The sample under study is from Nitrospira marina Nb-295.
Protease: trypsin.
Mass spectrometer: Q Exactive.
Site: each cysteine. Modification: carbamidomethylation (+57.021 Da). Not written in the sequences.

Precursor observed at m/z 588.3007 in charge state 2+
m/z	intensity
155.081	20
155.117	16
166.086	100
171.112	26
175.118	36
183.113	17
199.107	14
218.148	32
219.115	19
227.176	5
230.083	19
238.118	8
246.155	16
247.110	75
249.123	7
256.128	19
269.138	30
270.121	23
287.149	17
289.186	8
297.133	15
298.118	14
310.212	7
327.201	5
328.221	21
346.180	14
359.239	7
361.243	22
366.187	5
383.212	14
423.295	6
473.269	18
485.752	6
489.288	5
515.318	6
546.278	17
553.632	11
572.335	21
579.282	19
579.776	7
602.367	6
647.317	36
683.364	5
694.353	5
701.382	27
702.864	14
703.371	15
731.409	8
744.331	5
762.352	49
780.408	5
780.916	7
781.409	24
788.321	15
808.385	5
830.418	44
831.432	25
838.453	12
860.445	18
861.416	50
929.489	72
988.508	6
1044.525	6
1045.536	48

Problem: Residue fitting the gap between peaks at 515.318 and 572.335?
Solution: For a gap of 57.017, the match is glycine (G), with residue mass 57.021.

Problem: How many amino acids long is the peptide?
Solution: It has 11 residues.

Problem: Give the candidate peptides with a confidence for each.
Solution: VM[Oxidation]VEEGPSIAK 0.99

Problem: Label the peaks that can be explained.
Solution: 218.148 y2; 515.318 y5; 572.335 y6; 701.382 y7; 830.418 y8; 929.489 y9; 247.110 b2; 346.180 b3; 683.364 y7-H2O; 183.113 b2-CH4SO; 219.115 a2

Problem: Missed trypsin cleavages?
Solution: There are none.

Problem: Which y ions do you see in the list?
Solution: y2, y5, y6, y7, y8 and y9.